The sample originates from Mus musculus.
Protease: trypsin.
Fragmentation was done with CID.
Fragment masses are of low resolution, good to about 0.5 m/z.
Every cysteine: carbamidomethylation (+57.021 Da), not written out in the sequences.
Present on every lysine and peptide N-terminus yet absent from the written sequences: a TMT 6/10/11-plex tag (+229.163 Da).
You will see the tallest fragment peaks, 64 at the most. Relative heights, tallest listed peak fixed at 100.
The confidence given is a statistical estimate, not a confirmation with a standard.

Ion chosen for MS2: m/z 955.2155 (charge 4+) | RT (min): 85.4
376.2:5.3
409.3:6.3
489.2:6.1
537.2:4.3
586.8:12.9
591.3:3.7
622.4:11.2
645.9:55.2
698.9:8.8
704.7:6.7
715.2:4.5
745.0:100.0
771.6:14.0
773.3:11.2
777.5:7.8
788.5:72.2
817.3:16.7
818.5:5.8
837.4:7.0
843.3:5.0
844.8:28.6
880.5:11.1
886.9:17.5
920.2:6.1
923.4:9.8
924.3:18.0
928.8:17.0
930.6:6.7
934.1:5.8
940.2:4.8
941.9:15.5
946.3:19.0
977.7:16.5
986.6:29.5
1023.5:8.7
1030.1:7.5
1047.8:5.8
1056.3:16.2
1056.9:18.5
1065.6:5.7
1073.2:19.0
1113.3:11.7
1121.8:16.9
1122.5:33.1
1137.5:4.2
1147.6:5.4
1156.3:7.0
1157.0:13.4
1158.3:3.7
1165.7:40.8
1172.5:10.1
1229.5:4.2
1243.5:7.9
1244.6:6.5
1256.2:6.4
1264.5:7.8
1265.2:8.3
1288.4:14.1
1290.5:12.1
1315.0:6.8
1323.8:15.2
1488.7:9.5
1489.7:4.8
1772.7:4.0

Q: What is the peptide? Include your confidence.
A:
- VEEGAEGDGVASNTQVQASALSPTPSECPESQK (high, 99%)

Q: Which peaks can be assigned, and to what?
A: 376.2 is y1; 591.3 is y3; 817.3 is y5; 409.3 is y5 2+; 489.2 is y6 2+; 1290.5 is y9; 645.9 is y9 2+; 1488.7 is y11; 745.0 is y11 2+; 788.5 is y12 2+; 844.8 is y13 2+; 880.5 is y14 2+; 924.3 is y15 2+; 1023.5 is y17 2+; 1288.4 is y22 2+; 1323.8 is y23 2+; 715.2 is b5; 1172.5 is b10; 586.8 is b10 2+; 1243.5 is b11; 622.4 is b11 2+; 773.3 is b14 2+; 1772.7 is b16; 886.9 is b16 2+; 986.6 is b18 2+; 1030.1 is b19 2+; 1065.6 is b20 2+; 1122.5 is b21 2+; 1165.7 is b22 2+; 1264.5 is b24 2+; 941.9 is b17-H2O 2+; 977.7 is b18-H2O 2+ or y6; 1056.3 is b20-H2O 2+ or b9-NH3; 1073.2 is y18 2+ or b9; 818.5 is y5 iso1; 1489.7 is y11 iso1